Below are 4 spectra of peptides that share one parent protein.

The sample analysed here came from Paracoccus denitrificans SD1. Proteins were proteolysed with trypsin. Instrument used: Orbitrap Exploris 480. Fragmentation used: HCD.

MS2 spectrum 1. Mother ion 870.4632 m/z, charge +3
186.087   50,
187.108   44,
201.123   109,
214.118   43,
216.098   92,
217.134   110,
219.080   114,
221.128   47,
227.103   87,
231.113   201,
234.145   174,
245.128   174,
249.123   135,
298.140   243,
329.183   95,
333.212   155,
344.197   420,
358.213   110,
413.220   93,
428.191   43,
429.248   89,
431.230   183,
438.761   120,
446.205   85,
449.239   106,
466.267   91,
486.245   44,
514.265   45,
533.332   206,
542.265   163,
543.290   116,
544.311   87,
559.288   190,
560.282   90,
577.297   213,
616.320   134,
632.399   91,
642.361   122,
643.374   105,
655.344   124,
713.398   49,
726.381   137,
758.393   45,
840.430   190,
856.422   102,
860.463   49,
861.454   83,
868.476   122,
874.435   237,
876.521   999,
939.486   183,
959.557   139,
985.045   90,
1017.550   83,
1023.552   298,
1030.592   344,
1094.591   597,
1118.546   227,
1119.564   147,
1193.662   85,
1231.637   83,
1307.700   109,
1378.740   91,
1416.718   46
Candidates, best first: {"FTLSQPEAPFLANVAM[+15.9949]PFVSIVSK": "99%"}
Ion assignments: 234.145 is y2; 333.212 is y3; 533.332 is y5; 632.399 is y6; 876.521 is y8; 438.761 is y8++; 1023.552 is y9; 1094.591 is y10; 1193.662 is y11; 1307.700 is y12; 1378.740 is y13; 868.476 is y16++; 249.123 is b2; 449.239 is b4; 577.297 is b5; 874.435 is b8; 1118.546 is b10; 1231.637 is b11; 1416.718 is b13; 959.557 is y9-CH4SO; 1030.592 is y10-CH4SO; 231.113 is b2-H2O; 344.197 is b3-H2O; 431.230 is b4-H2O; 559.288 is b5-H2O; 856.422 is b8-H2O; 221.128 is a2; 186.087 is int(AN); 187.108 is int(VS); 201.123 is int(LS); 214.118 is int(NV); 216.098 is int(SQ); 217.134 is int(PF-CO); 219.080 is int(AM[+15.9949]); 227.103 is int(PE); 245.128 is int(PF); 298.140 is int(PEA); 329.183 is int(LSQ); 358.213 is int(PFL); 429.248 is int(APFL); 543.290 is int(PFLAN); 544.311 is int(PFVSI); 642.361 is int(PFLANV); 655.344 is int(PEAPFL)

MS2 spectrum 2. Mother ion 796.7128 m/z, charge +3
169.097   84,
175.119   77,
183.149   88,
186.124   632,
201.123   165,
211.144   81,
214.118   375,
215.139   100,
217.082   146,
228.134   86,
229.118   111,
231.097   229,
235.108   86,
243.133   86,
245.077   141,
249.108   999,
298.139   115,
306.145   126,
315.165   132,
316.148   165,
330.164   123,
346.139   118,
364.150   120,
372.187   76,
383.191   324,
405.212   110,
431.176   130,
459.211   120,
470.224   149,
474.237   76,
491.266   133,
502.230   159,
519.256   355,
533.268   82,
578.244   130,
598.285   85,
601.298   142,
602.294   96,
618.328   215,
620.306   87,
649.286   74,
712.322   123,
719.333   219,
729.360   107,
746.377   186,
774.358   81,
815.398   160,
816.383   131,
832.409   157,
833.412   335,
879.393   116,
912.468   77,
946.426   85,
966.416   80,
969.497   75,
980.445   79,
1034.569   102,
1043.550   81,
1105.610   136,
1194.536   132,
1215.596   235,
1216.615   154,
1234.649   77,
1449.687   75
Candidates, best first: {"NVTGFVQSPLGDYAFDTVDLTE": "99%"}
Ion assignments: 249.108 is y2; 214.118 is b2; 315.165 is b3; 372.187 is b4; 519.256 is b5; 618.328 is b6; 746.377 is b7; 833.412 is b8; 1043.550 is b10; 1215.596 is b12; 1449.687 is b14; 231.097 is y2-H2O; 459.211 is y4-H2O; 298.139 is b3-NH3; 502.230 is b5-NH3; 601.298 is b6-NH3; 729.360 is b7-NH3; 815.398 is b8-H2O; 816.383 is b8-NH3; 186.124 is a2; 183.149 is int(PL-CO); 201.123 is int(VT); 211.144 is int(PL); 215.139 is int(LT); 217.082 is int(DT); 228.134 is int(VQ); 229.118 is int(DL); 235.108 is int(YA); 306.145 is int(TGF); 316.148 is int(DTV); 330.164 is int(DLT); 346.139 is int(FDT-H2O); 364.150 is int(FDT); 383.191 is int(PLGD); 405.212 is int(VTGF); 431.176 is int(DTVD)

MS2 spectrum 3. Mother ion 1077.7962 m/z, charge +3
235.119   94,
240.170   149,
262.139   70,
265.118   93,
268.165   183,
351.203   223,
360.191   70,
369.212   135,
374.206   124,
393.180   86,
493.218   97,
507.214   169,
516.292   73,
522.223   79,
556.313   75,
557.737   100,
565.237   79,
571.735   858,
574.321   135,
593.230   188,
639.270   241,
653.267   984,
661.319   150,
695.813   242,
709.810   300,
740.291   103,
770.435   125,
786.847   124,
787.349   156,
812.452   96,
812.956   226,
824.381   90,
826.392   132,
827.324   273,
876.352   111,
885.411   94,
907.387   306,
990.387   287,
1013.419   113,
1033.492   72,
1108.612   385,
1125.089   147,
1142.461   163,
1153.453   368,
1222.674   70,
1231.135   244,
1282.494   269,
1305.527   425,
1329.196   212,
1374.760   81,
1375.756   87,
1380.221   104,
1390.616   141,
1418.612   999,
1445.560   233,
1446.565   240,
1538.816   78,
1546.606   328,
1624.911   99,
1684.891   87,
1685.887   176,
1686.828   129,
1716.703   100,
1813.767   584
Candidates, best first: {"[-17.0265]-QASADHPWHEYIPGITYEYYSSMEMDK": "99%"}
Ion assignments: 262.139 is y2; 393.180 is y3; 522.223 is y4; 653.267 is y5; 740.291 is y6; 827.324 is y7; 990.387 is y8; 1153.453 is y9; 1282.494 is y10; 1445.560 is y11; 1546.606 is y12; 1716.703 is y14; 1813.767 is y15; 907.387 is y15++; 593.230 is b6; 1013.419 is b9; 507.214 is b9++; 1142.461 is b10; 571.735 is b10++; 1305.527 is b11; 1418.612 is b12; 709.810 is b12++; 786.847 is b14++; 565.237 is a6; 1390.616 is a12; 235.119 is int(HP); 265.118 is int(TY); 268.165 is int(IPG); 369.212 is int(PGIT); 374.206 is int(YIP); 661.319 is int(PGITYE); 826.392 is int(PWHEYI); 787.349 is b14++ isotope; 1446.565 is y11 isotope

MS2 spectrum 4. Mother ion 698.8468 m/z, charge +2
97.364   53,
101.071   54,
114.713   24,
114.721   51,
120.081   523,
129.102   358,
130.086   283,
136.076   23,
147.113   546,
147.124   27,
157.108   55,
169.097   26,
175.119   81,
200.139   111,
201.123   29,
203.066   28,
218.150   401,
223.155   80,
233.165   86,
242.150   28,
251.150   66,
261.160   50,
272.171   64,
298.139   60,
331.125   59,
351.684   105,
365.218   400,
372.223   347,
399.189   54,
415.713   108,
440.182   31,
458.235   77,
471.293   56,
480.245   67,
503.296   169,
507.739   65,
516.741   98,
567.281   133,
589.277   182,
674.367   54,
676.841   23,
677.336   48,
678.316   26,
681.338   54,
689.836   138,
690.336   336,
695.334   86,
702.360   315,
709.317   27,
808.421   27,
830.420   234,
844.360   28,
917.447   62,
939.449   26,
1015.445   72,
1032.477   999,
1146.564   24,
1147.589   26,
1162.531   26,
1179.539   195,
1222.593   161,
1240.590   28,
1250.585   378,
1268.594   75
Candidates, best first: {"RTAEMIQSDFAK": "99%"}
Ion assignments: 147.113 is y1; 218.150 is y2; 365.218 is y3; 480.245 is y4; 567.281 is y5; 695.334 is y6; 808.421 is y7; 1240.590 is y11; 458.235 is b4; 589.277 is b5; 702.360 is b6; 351.684 is b6++; 830.420 is b7; 415.713 is b7++; 917.447 is b8; 1032.477 is b9; 516.741 is b9++; 1179.539 is b10; 1250.585 is b11; 129.102 is y1-H2O; 130.086 is y1-NH3; 200.139 is y2-H2O; 201.123 is y2-NH3; 678.316 is y6-NH3; 1015.445 is b9-NH3; 507.739 is b9-H2O++; 674.367 is a6; 1222.593 is a11; 689.836 is parent-H2O++; 690.336 is parent-NH3++; 203.066 is int(SD); 242.150 is int(IQ); 331.125 is int(QSD); 101.071 is Imm-Q; 120.081 is Imm-F

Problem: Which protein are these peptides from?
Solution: Extracellular solute-binding protein, family 5 (Pden_1671, A1B2M4).

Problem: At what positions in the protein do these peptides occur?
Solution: QASADHPWHEYIPGITYEYYSSMEMDK (125-151), FTLSQPEAPFLANVAMPFVSIVSK (166-189), RTAEMIQSDFAK (391-402), NVTGFVQSPLGDYAFDTVDLTE (517-538).

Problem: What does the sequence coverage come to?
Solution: Of 538 residues, they cover 85 (16%).